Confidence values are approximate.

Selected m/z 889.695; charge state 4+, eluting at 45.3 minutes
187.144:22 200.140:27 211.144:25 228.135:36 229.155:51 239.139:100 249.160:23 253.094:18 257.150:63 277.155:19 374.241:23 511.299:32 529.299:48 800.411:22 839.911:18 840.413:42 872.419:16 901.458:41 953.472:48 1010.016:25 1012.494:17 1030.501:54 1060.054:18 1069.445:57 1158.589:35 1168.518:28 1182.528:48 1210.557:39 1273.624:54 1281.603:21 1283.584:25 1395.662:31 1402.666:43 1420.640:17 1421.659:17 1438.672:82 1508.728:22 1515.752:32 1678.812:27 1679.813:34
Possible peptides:
  [Acetyl]-LTISIDHTDGDLDVLNIYLEDKETGTMHNLK, 0.65
Observed mass: 3554.751 Da
Annotation:
187.144 22 ?
200.140 27 internal LN-CO
211.144 25 ?
228.135 36 internal LN
229.155 51 a2+
239.139 100 b2-H2O+
249.160 23 internal IY-CO
253.094 18 internal DH
257.150 63 b2+
277.155 19 internal IY
374.241 23 y3+
511.299 32 y4+
529.299 48 ?
800.411 22 y7+
839.911 18 y14++
840.413 42 ?
872.419 16 ?
901.458 41 y8+
953.472 48 y16++
1010.016 25 y17++
1012.494 17 y9-H2O+
1030.501 54 y9+
1060.054 18 ?
1069.445 57 ?
1158.589 35 y10+
1168.518 28 ?
1182.528 48 ?
1210.557 39 b11+
1273.624 54 y11+
1281.603 21 ?
1283.584 25 ?
1395.662 31 ?
1402.666 43 y12+
1420.640 17 ?
1421.659 17 ?
1438.672 82 b13+
1508.728 22 ?
1515.752 32 y13+
1678.812 27 y14+
1679.813 34 y14+ isotope

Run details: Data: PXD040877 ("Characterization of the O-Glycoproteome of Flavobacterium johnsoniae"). Sample species: Flavobacterium johnsoniae UW101. Experimental condition: strain: UW101; extract: SDS-PAGE gel bands, trypsin digest. Peptides were produced with trypsin as the protease. Acquisition instrument: Orbitrap Fusion Lumos.